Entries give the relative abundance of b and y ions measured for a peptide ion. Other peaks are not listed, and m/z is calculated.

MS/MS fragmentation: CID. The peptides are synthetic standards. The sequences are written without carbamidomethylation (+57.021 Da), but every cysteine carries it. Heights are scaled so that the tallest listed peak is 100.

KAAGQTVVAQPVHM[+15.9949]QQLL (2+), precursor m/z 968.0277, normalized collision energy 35
* [456.2565,3] b5
* [557.3042,6] b6
* [648.3385,6] y5
* [656.3726,22] b7
* [755.4410,33] b8
* [781.9090,14] b15 2+
* [785.3975,31] y6
* [804.4323,3] y14 2+
* [826.4781,31] b9
* [832.9431,3] y15 2+
* [845.9383,42] b16 2+
* [884.4658,6] y7
* [902.4803,100] b17 2+
* [903.9802,19] y17 2+
* [954.5367,61] b10
* [981.5186,64] y8
* [1109.5771,6] y9
* [1150.6578,33] b12
* [1180.6143,39] y10
* [1279.6827,31] y11
* [1287.7168,22] b13
* [1378.7511,6] y12
* [1434.7522,8] b14
* [1479.7988,6] y13
* [1664.8789,3] y15

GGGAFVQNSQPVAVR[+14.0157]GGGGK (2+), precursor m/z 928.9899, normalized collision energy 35
* [375.1987,5] y5
* [390.1772,4] b5
* [489.2456,6] b6
* [545.3154,10] y6
* [617.3042,4] b7
* [620.8415,1] y13 2+
* [644.3839,10] y7
* [684.8707,8] y14 2+
* [715.4210,23] y8
* [731.3471,2] b8
* [734.4050,9] y15 2+
* [741.8942,2] b15 2+
* [798.9157,2] b17 2+
* [807.9391,12] y16 2+
* [814.4894,3] y9
* [818.3792,4] b9
* [827.4265,1] b18 2+
* [843.4577,3] y17 2+
* [855.9371,2] b19 2+
* [871.9684,5] y18 2+
* [900.4792,5] y19 2+
* [911.5421,100] y10
* [946.4377,5] b10
* [1039.6007,13] y11
* [1126.6327,23] y12
* [1142.5588,4] b12
* [1213.5961,2] b13
* [1240.6757,37] y13
* [1312.6644,5] b14
* [1368.7343,27] y14
* [1467.8026,5] y15
* [1482.7811,5] b15
* [1596.8241,1] b17

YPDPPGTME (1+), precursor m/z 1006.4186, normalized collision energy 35
* [534.2228,12] y5
* [627.2773,2] b6
* [631.2756,100] y6
* [728.3250,11] b7
* [746.3026,8] y7
* [843.3553,6] y8
* [859.3655,18] b8

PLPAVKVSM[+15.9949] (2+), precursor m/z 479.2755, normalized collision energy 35
* [166.0532,2] y1
* [211.1441,31] b2
* [374.2071,94] y7 2+
* [379.2340,2] b4
* [430.7491,2] y8 2+
* [579.3171,3] y5
* [650.3542,2] y6
* [747.4069,100] y7
* [792.4978,4] b8

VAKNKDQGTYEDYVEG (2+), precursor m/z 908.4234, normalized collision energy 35
* [304.1503,2] y3
* [413.2507,4] b4
* [467.2137,6] y4
* [471.7538,1] b9 2+
* [541.3456,8] b5
* [553.2855,2] b10 2+
* [582.2406,12] y5
* [617.8068,3] b11 2+
* [656.3726,24] b6
* [675.3203,17] b12 2+
* [702.3017,4] y12 2+
* [711.2832,4] y6
* [756.8519,22] b13 2+
* [759.3232,2] y13 2+
* [784.4312,21] b7
* [806.3861,80] b14 2+
* [823.3707,27] y14 2+
* [841.4526,7] b8
* [858.8892,7] y15 2+
* [870.9074,100] b15 2+
* [874.3465,7] y7
* [942.5003,18] b9
* [1032.4156,7] y9
* [1105.5636,19] b10
* [1160.4742,26] y10
* [1234.6062,23] b11
* [1275.5012,3] y11
* [1349.6332,32] b12
* [1403.5962,3] y12
* [1512.6965,9] b13
* [1517.6390,8] y13
* [1611.7649,3] b14

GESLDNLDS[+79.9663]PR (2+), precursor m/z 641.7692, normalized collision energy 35
* [187.0713,6] b2
* [272.1717,52] y2
* [274.1034,17] b3
* [334.1442,2] y5 2+
* [387.1874,12] b4
* [391.1656,7] y6 2+
* [439.1701,46] y3
* [448.6791,5] y7 2+
* [502.2144,25] b5
* [505.2212,7] y8 2+
* [548.7372,100] y9 2+
* [554.1970,95] y4
* [613.2585,97] y10 2+
* [616.2573,18] b6
* [667.2811,36] y5
* [729.3414,18] b7
* [781.3240,63] y6
* [844.3683,24] b8
* [896.3510,81] y7
* [1009.4350,21] y8
* [1011.3666,10] b9
* [1096.4670,25] y9
* [1108.4194,3] b10

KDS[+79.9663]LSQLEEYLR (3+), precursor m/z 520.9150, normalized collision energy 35
* [175.1190,15] y1
* [226.1368,2] y3 2+
* [244.1292,12] b2
* [262.6094,3] b4 2+
* [288.2030,13] y2
* [290.6581,2] y4 2+
* [306.1255,1] b5 2+
* [355.1794,11] y5 2+
* [370.1548,7] b6 2+
* [411.7214,29] y6 2+
* [426.6968,50] b7 2+
* [451.2664,45] y3
* [491.2181,61] b8 2+
* [555.7394,12] b9 2+
* [580.3090,100] y4
* [611.2437,6] b5
* [637.2711,9] b10 2+
* [659.3079,8] y10 2+
* [693.8130,7] b11 2+
* [709.3515,60] y5
* [716.8214,1] y11 2+
* [739.3022,51] b6
* [822.4356,14] y6
* [852.3863,20] b7
* [950.4942,3] y7
* [981.4289,5] b8

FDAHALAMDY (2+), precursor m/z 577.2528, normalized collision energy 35
* [182.0812,25] y1
* [263.1026,5] b2
* [297.1081,71] y2
* [410.6866,2] y7 2+
* [428.1486,21] y3
* [429.2024,8] b8 2+
* [471.1987,5] b4
* [486.7158,85] b9 2+
* [499.1857,25] y4
* [503.7186,2] y9 2+
* [542.2358,7] b5
* [612.2698,3] y5
* [655.3198,45] b6
* [683.3069,3] y6
* [726.3569,46] b7
* [820.3658,2] y7
* [857.3975,100] b8
* [891.4029,6] y8
* [972.4244,75] b9
* [1006.4299,2] y9

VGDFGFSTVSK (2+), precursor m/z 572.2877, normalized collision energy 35
* [234.1448,9] y2
* [272.1241,21] b3
* [333.2133,4] y3
* [419.1925,13] b4
* [434.2609,9] y4
* [436.7292,2] y8 2+
* [476.2140,12] b5
* [494.2427,6] y9 2+
* [521.2930,35] y5
* [522.7535,7] y10 2+
* [623.2824,15] b6
* [668.3614,29] y6
* [710.3144,4] b7
* [725.3828,100] y7
* [811.3621,3] b8
* [872.4512,33] y8
* [910.4305,8] b9
* [987.4782,27] y9
* [997.4625,3] b10
* [1044.4996,25] y10

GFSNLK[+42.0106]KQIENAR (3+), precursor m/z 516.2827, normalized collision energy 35
* [175.1190,2] y1
* [205.0972,8] b2
* [245.1244,2] y4 2+
* [246.1561,2] y2
* [292.1292,4] b3
* [301.6665,5] y5 2+
* [360.1990,16] y3
* [365.6957,3] y6 2+
* [409.2320,4] b7 2+
* [429.7432,18] y7 2+
* [473.2613,35] b8 2+
* [489.2416,100] y4
* [529.8033,35] b9 2+
* [571.3380,6] y9 2+
* [594.3246,14] b10 2+
* [602.3256,23] y5
* [628.3595,14] y10 2+
* [671.8755,68] y11 2+
* [689.3617,10] b6
* [730.3842,12] y6
* [817.4567,6] b7
* [945.5153,10] b8

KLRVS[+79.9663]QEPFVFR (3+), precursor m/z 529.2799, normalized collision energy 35
* [175.1190,1] y1
* [322.1874,3] y2
* [333.1921,17] y5 2+
* [398.2874,5] b3
* [421.2558,5] y3
* [461.2313,12] b7 2+
* [461.7427,5] y7 2+
* [497.3558,100] b4
* [545.2419,1] y8 2+
* [568.3242,4] y4
* [583.2919,2] b9 2+
* [632.8261,1] b10 2+
* [665.3770,29] y5
* [672.8267,3] y10 2+
* [729.3687,4] y11 2+
* [794.4196,2] y6
* [921.4554,2] b7
* [922.4781,1] y7